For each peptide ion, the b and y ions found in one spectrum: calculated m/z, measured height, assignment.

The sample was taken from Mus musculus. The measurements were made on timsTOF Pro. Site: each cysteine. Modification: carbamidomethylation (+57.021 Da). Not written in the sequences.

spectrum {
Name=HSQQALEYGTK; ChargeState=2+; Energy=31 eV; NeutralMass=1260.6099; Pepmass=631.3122
|m/z|INTENSITY|annotation|
|:-:|:-:|:-:|
|305.182|942|y3|
|353.157|114|b3|
|468.245|999|y4|
|481.215|638|b4|
|552.253|333|b5|
|597.288|533|y5|
|665.337|619|b6|
|710.372|504|y6|
|781.409|714|y7|
|794.379|495|b7|
|909.468|476|y8|
|957.442|447|b8|
|1014.464|285|b9|
|1037.526|657|y9|
}

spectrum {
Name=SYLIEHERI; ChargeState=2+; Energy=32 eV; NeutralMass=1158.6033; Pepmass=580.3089
|m/z|INTENSITY|annotation|
|:-:|:-:|:-:|
|364.187|628|b3|
|417.246|251|y3|
|477.271|325|b4|
|554.305|913|y4|
|683.347|719|y5|
|743.372|388|b6|
|796.431|999|y6|
|909.515|537|y7|
|1072.579|320|y8|
}

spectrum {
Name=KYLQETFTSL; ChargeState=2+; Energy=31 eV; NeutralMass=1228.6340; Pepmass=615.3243
|m/z|INTENSITY|annotation|
|:-:|:-:|:-:|
|405.250|459|b3|
|467.250|614|y4|
|533.308|310|b4|
|662.351|682|b5|
|763.398|999|b6|
|825.399|351|y7|
|910.467|257|b7|
|1011.515|425|b8|
|1098.547|149|b9|
}

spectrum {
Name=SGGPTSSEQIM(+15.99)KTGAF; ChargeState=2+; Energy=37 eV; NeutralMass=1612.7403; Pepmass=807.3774
|m/z|INTENSITY|annotation|
|:-:|:-:|:-:|
|395.193|807|y4|
|400.183|653|b5|
|487.215|730|b6|
|523.287|602|y5|
|574.247|512|b7|
|670.323|999|y6|
|783.407|282|y7|
|831.348|960|b9|
|911.466|730|y8|
|944.432|717|b10|
|1040.508|743|y9|
|1091.467|128|b11|
}